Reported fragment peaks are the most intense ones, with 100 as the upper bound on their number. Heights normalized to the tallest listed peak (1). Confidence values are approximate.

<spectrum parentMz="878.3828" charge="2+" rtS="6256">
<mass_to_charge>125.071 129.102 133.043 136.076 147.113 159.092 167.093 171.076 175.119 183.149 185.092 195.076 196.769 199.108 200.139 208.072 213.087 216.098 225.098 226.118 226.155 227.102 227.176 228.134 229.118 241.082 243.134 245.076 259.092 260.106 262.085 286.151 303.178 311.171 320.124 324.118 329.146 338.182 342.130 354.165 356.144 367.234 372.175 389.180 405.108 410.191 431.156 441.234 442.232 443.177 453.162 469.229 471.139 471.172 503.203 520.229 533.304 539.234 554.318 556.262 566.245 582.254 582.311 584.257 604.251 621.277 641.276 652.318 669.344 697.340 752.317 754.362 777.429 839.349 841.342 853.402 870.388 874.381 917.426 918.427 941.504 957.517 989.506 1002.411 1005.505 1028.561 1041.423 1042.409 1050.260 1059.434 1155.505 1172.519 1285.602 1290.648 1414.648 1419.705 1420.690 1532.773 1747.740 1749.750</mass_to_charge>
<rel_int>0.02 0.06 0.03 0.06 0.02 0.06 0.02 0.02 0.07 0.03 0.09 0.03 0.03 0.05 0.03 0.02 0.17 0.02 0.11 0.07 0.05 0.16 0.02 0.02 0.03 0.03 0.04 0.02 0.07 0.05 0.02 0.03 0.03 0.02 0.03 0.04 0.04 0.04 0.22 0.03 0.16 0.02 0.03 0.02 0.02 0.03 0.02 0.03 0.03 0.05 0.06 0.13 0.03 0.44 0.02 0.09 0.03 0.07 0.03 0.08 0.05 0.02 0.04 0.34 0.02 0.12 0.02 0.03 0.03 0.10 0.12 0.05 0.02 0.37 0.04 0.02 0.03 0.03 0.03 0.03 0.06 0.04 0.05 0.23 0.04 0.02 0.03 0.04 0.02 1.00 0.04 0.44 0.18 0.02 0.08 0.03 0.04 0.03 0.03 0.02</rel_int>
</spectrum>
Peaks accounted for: immonium C(cam) (133.043) | immonium Y (136.076) | y1+ (175.119) | a2+ (185.092) | b2-H2O+ (195.076) | internal PE-CO (199.108) | b2+ (213.087) | internal PE (227.102) | internal LL (227.176) | internal EE-H2O (241.082) | internal EL (243.134) | internal EE (259.092) | y2-NH3+ (286.151) | y2+ (303.178) | b3-H2O+ (324.118) | b3+ (342.130) | internal EEL-H2O (354.165) | internal PEE (356.144) | internal EEL (372.175) | a4+ (443.177) | b4-H2O+ (453.162) | internal PEEL (469.229) | b4+ (471.172) | y4-NH3+ (503.203) | y4+ (520.229) | a5+ (556.262) | b5-H2O+ (566.245) | internal PEELL (582.311) | b5+ (584.257) | y5-NH3+ (604.251) | y5+ (621.277) | a6+ (669.344) | b6+ (697.340) | y6+ (752.317) | b7+ (754.362) | y7+ (839.349) | b8+ (917.426) | y8+ (1002.411) | y9-H2O+ (1041.423) | y9-NH3+ (1042.409) | y9+ (1059.434) | y10+ (1172.519) | y11+ (1285.602) | y12+ (1414.648)
Matches: {"DPEELLGYSMTGC(cam)QR": "very likely, 90%"}
Mods: carbamidomethylation on C13; Share of listed intensity explained: 75%; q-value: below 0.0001; Stretches of unproven order: D1-P2, G12-C13
Likely interfering peptide: SHIEDFAPEVAWVTR, charge 2, m/z 878.94; its peaks: b2+ (225.098) | b3+ (338.182) | b5+ (582.254) | y8+ (957.517) | y11+ (1290.648) | y13+ (1532.773)

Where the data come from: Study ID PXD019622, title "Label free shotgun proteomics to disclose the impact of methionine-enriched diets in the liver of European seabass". This one is from Dicentrarchus labrax. The peptides result from digestion with trypsin. MS used: Q Exactive.